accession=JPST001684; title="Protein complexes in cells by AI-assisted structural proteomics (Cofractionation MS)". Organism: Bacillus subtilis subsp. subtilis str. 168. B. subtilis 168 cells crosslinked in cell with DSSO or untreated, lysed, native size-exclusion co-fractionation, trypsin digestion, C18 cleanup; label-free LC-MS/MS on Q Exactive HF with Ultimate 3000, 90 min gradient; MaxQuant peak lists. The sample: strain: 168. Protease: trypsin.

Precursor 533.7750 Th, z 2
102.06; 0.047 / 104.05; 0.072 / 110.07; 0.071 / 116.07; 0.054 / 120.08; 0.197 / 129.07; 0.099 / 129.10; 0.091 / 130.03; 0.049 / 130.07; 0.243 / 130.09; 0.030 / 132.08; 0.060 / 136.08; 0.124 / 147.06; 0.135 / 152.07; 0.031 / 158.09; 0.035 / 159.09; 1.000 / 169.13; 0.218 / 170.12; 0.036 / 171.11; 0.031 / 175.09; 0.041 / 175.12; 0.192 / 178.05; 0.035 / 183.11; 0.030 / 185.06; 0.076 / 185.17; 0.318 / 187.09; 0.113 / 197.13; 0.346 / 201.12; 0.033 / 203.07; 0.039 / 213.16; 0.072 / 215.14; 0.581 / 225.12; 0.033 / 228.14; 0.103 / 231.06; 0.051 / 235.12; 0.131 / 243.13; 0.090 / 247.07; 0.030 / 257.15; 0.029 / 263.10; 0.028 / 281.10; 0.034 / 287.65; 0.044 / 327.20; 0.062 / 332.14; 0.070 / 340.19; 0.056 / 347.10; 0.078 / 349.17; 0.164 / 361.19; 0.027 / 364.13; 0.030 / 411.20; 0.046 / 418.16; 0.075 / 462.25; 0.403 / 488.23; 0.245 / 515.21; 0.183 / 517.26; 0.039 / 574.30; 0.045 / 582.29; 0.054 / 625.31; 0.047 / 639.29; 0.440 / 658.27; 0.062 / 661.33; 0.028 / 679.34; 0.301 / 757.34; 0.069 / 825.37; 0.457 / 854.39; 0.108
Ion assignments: 104.05: Imm-M; 110.07: Imm-H; 185.17: a2; 213.16: b2; 281.10: y2; 418.16: y3; 515.21: y4; 658.27: y5; 757.34: y6; 854.39: y7
Likeliest peptide: VLPVE[Methyl]PHMM
Reliability: toss-up
Observed mass: 1065.535 Da